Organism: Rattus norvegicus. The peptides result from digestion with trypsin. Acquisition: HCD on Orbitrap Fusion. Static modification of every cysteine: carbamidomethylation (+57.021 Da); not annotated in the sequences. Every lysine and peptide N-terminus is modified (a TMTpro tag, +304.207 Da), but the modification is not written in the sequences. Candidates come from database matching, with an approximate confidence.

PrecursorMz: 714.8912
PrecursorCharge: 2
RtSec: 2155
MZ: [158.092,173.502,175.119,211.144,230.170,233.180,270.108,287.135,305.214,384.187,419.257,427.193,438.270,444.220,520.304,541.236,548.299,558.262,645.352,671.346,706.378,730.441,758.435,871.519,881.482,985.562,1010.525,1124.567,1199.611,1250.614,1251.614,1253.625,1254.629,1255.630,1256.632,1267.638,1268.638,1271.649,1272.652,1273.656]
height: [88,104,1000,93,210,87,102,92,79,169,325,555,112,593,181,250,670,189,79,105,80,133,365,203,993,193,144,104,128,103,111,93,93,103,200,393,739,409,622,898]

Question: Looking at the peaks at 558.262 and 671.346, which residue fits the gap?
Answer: Gap of 113.084 observed, consistent with residue mass 113.084 for leucine or isoleucine (L/I).

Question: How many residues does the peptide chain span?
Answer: A total of 10 residues.

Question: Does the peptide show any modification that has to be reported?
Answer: No modification to report.

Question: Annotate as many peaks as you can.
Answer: 175.119 y(1) +R, 444.220 y(4) +PGD, 558.262 y(5) +N, 671.346 y(6) +L, 881.482 y(8) +PL, 1010.525 y(9) +E, 419.257 b(1) +N, 548.299 b(2) +E, 645.352 b(3) +P, 758.435 b(4) +L, 871.519 b(5) +L, 985.562 b(6) +N, 158.092 y(1)-NH3, 427.193 y(4)-NH3, 541.236 y(5)-NH3, 520.304 a(2), 730.441 a(4), 706.378 precursor-NH3 2+, 211.144 int(PL), 270.108 int(PGD), 438.270 int(PLLN), 305.214 whole tag

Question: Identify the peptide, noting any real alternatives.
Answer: NEPLLNPGDR
Posterior probability: 0.99
Alternative assignments: none

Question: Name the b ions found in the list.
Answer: b1, b2, b3, b4, b5 and b6.

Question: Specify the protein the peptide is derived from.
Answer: Disco-interacting protein 2 homolog A (Dip2a, F1LZ43), residues 379 to 388; it is shared, with other genes numbering 1.

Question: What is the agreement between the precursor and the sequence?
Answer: The error is -1.0 ppm relative to the theoretical m/z of 714.8919.